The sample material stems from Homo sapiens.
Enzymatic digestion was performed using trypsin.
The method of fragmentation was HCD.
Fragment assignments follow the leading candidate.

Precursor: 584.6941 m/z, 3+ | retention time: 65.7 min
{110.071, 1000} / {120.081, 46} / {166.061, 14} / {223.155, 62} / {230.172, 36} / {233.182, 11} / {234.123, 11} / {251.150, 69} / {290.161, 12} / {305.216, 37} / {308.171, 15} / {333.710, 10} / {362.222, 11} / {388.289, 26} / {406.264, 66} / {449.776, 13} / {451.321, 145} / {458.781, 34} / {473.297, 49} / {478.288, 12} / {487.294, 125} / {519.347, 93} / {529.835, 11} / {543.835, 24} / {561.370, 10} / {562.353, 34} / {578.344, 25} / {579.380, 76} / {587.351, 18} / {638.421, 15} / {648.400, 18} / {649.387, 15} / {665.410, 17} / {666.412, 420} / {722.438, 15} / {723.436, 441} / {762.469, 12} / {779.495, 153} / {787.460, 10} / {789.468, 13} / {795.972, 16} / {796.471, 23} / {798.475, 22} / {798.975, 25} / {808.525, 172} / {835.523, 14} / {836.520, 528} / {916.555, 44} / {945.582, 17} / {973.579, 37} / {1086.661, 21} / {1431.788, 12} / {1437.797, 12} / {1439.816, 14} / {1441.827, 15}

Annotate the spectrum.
{"y1": 451.321, "y2": 579.380, "y3^2": 333.710, "y4": 779.495, "y5": 916.555, "y5^2": 458.781, "b1": 406.264, "b2": 519.347, "b3": 666.412, "b4": 723.436, "b5": 836.520, "b6": 973.579, "b6^2": 487.294, "b7": 1086.661, "b7^2": 543.835, "b8^2": 587.351, "y2-H2O": 561.370, "y2-NH3": 562.353, "y3-NH3": 649.387, "y4-NH3": 762.469, "y5-H2O^2": 449.776, "b3-H2O": 648.400, "b6-H2O^2": 478.288, "b8-H2O^2": 578.344, "a3": 638.421, "a5": 808.525, "a6": 945.582, "internal-LH-CO": 223.155, "internal-LH": 251.150, "internal-GLH": 308.171, "imm H": 110.071, "imm F": 120.081, "tag ion": 305.216}

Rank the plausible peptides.
1. [+304.2071]-TLFGLHLSQK[+304.2071] | 0.99

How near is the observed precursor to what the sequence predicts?
From the calculated m/z, 584.6936, an error of +0.8 ppm follows.

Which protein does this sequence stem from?
Bifunctional purine biosynthesis protein ATIC (ATIC, P31939), residues 380 to 389.

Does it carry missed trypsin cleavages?
No missed cleavages.